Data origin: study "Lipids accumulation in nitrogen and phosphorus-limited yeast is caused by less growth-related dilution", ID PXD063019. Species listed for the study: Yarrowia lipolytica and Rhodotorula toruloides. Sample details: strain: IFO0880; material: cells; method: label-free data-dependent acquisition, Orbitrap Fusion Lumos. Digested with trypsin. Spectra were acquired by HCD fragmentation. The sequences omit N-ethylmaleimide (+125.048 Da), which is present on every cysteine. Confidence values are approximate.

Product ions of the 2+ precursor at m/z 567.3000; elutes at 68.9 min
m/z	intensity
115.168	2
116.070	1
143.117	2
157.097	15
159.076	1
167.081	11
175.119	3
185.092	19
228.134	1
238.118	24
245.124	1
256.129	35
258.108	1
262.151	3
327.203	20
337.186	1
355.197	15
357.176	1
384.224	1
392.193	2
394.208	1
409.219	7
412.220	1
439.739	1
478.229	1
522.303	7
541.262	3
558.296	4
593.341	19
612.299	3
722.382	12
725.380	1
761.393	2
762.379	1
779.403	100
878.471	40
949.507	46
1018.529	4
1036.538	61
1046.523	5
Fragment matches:
a2 157.097
int SA 159.076
b2-H2O 167.081
y1 175.119
b2 185.092
a3 228.134
b3-H2O 238.118
y2-NH3 245.124
b3 256.129
int GEA 258.108
y2 262.151
a4 327.203
b4-H2O 337.186
b4 355.197
int AVGE 357.176
a5 384.224
y3-NH3 392.193
b5-H2O 394.208
y3 409.219
b5 412.220
y8++ 439.739
y4 522.303
b6 541.262
precursor-H2O++ 558.296
y5 593.341
b7 612.299
y6 722.382
b8 725.380
y7-H2O 761.393
y7-NH3 762.379
y7 779.403
y8 878.471
y9 949.507
y10-H2O 1018.529
y10 1036.538
Potential peptides:
1. PSAVGEAIFSR | 0.99
Matched intensity: 98%; Bonds covered: 10 of 10; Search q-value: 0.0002; Termini: one end was not made by the enzyme